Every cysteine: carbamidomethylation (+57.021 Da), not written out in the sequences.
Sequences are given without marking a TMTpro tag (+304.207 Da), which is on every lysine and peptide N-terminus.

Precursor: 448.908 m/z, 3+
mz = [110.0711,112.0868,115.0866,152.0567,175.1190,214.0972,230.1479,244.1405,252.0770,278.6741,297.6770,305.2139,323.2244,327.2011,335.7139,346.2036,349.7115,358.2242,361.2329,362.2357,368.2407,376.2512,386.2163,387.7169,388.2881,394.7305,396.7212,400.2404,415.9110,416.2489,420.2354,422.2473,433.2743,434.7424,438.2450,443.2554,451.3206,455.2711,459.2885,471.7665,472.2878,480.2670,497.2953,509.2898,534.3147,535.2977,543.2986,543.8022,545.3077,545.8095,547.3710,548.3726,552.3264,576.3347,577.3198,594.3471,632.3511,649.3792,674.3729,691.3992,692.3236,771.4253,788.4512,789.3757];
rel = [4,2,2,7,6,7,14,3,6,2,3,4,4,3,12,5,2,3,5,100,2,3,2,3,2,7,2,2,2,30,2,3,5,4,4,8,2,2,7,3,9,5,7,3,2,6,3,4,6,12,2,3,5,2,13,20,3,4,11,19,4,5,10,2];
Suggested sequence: GPPPPPRS[Phospho]R (secure)
Modified residues: phosphorylation on S8; Share of listed intensity explained: 53%; Cleavages seen: 5 of 8; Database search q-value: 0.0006; Precursor neutral mass: 1343.702 Da; Order not shown by the fragments: P5-S8
Marked peaks: 112.0868 -> imm(R-NH3), 175.1190 -> y1, 244.1405 -> y2-H3PO4, 297.6770 -> y5-H3PO4^2+, 305.2139 -> cleaved tag, 346.2036 -> y6-H3PO4^2+, 362.2357 -> b1, 394.7305 -> y7-H3PO4^2+, 400.2404 -> y3-H3PO4, 416.2489 -> p-H3PO4^3+, 443.2554 -> y8-H3PO4^2+, 459.2885 -> b2, 497.2953 -> y4-H3PO4, 594.3471 -> y5-H3PO4, 691.3992 -> y6-H3PO4, 692.3236 -> y5, 788.4512 -> y7-H3PO4, 789.3757 -> y6

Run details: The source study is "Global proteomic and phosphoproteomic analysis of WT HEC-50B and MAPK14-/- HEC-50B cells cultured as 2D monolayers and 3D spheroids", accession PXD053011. The specimen is from Homo sapiens. Sample conditions: strain: HEC-50B; material: cells; time: 12 days culture; extract: phosphopeptides (Fe-NTA enrichment); mixed conditions: wild type and MAPK14 knockout, 2D monolayer and 3D spheroid; fraction: 4. The peptides come from proteins digested with trypsin. The peptide ions were fragmented by HCD; the mass spectrometer was Orbitrap Exploris 480.